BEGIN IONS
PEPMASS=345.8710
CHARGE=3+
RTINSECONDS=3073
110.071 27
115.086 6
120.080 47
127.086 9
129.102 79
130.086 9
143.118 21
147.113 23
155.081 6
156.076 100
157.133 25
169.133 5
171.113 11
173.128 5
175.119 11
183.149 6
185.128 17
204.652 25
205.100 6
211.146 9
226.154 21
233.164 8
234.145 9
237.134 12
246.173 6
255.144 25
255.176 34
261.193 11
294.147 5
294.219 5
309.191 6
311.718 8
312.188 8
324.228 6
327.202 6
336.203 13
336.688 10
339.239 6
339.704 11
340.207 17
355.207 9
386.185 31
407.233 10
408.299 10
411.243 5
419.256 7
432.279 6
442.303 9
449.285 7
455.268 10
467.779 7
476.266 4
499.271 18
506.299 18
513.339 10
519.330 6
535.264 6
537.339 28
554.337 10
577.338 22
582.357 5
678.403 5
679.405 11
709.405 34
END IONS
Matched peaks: {"imm H": 110.071, "y1": 156.076, "a2": 171.113, "y2-H2O": 237.134, "y2": 255.144, "b3-H2O": 309.191, "y8^3": 312.188, "PLL internal": 324.228, "b3": 327.202, "KPL internal": 339.239, "y6^2": 355.207, "y3": 386.185, "b4-NH3": 407.233, "y7^2": 419.256, "PLLM internal": 455.268, "y8^2": 467.779, "y4": 499.271, "b5-H2O": 519.330, "b5": 537.339, "PLLMV internal": 554.337, "y6": 709.405}
Putative peptide: TPKPLLMVH
Assignment confidence: 99%
Other candidates: none in contention
Calculated monoisotopic mass: 1034.5947 Da; Precursor mass error: -3.4 ppm; Bond coverage: 7 of 8; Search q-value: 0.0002

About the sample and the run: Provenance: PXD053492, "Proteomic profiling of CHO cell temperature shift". The sample derives from Cricetulus griseus. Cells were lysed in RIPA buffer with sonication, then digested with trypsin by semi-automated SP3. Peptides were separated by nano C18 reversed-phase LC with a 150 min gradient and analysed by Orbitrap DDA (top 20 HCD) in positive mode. The sample: strain: CHO-K1 (monoclonal antibody producing); material: cells; medium: SFM-II; treatment: temperature shift to 31 °C. Protease used: trypsin. Fragmentation by HCD; spectra measured on Orbitrap Eclipse.